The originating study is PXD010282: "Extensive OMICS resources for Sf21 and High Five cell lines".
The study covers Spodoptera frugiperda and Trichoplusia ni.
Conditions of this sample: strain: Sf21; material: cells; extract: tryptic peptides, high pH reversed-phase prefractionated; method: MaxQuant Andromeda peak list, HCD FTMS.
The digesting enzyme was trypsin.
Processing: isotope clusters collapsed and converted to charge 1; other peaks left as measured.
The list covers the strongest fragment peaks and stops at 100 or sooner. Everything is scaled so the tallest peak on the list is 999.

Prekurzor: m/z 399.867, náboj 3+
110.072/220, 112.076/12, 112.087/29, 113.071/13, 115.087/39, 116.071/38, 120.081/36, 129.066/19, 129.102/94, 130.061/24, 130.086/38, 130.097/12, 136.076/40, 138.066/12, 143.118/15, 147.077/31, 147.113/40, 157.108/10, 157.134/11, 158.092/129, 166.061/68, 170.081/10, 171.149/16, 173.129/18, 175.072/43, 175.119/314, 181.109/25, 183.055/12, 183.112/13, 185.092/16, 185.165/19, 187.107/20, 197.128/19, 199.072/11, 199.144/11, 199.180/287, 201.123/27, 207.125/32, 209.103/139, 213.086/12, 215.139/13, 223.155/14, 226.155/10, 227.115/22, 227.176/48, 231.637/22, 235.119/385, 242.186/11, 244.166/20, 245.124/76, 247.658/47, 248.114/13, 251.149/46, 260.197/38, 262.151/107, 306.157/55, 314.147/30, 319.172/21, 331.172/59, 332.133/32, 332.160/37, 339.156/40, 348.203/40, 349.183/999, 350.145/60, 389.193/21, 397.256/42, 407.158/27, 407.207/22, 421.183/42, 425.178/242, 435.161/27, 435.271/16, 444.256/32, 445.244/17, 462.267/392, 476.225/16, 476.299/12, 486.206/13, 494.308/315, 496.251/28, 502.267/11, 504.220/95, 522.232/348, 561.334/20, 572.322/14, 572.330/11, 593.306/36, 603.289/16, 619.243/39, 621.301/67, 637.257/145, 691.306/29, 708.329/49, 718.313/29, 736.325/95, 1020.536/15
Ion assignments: 349.183 y3, 462.267 y4, 235.119 PH internal, 522.232 b5, 175.119 y1, 425.178 HATD internal, 110.072 immonium H, 637.257 b6, 209.103 HA internal, 158.092 y1-NH3, 262.151 y2, 736.325 b7, 504.220 b5-H2O, 245.124 y2-NH3, 621.301 PHATDV internal, 350.145 b3, 331.172 y3-H2O, 306.157 PHA internal, 708.329 a7, 175.072 SS internal, 421.183 b4, 619.243 b6-H2O, 332.160 y3-NH3, 444.256 y4-H2O, 332.133 b3-H2O, 207.125 PH-CO internal, 147.077 SS-CO internal, 112.087 immonium R-NH3, 718.313 b7-H2O, 201.123 IS internal, 181.109 HA-CO internal, 231.637 y4++, 561.334 y5, 173.129 IS-CO internal, 445.244 y4-NH3, 185.092 a2, 183.112 IS-H2O internal, 213.086 b2, 157.108 y1-H2O
Candidate: DPHATDVISSR, 99%
PTMs: none
Formula: C49H80N16O19
Theoretical neutral mass: 1196.5786 Da
Precursor neutral mass: 1196.579 Da